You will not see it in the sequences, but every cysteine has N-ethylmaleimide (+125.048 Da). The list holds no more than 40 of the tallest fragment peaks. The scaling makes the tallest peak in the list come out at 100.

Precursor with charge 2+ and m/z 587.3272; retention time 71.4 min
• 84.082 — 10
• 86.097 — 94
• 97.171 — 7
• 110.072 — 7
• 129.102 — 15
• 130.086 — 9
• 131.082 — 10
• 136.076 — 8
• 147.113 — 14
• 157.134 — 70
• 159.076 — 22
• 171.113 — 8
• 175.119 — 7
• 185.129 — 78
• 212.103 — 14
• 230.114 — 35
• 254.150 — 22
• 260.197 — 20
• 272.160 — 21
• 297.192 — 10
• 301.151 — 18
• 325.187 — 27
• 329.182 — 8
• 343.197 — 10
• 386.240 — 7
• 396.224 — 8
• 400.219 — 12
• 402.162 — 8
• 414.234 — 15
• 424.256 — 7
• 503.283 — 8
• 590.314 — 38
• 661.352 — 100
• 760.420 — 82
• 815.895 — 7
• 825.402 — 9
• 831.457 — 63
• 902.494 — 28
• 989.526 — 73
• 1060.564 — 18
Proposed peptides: {"LASAAVASQDIK": "99%"}
Theoretical neutral mass: 1172.6401 Da | Share of listed intensity explained: 93% | Bond coverage: 10 of 11 | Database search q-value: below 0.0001 | Precursor neutral mass: 1172.640 Da | Order not fixed by the main ion series: Q9-D10
Labelled peaks:
- y1, 147.113
- y2, 260.197
- y4, 503.283
- y5, 590.314
- y6, 661.352
- y7, 760.420
- y8, 831.457
- y9, 902.494
- y10, 989.526
- y11, 1060.564
- b2, 185.129
- b3, 272.160
- b4, 343.197
- b5, 414.234
- y1-H2O, 129.102
- y1-NH3, 130.086
- b3-H2O, 254.150
- b4-H2O, 325.187
- b5-H2O, 396.224
- a2, 157.134
- a5, 386.240
- internal AS-CO, 131.082
- internal AS, 159.076
- internal AV, 171.113
- internal ASA-H2O, 212.103
- internal ASA, 230.114
- internal ASAA, 301.151
- internal SAAV, 329.182
- internal ASQD, 402.162
- immonium K-NH3, 84.082
- immonium L/I, 86.097

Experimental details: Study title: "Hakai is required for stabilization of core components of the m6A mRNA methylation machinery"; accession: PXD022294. Species sampled: Drosophila melanogaster. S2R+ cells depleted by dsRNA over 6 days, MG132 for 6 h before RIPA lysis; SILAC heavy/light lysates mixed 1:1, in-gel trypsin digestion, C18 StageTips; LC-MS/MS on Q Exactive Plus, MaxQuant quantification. Peptides were produced with trypsin as the protease. Tandem mass spectra were obtained on Q Exactive Plus by means of HCD fragmentation.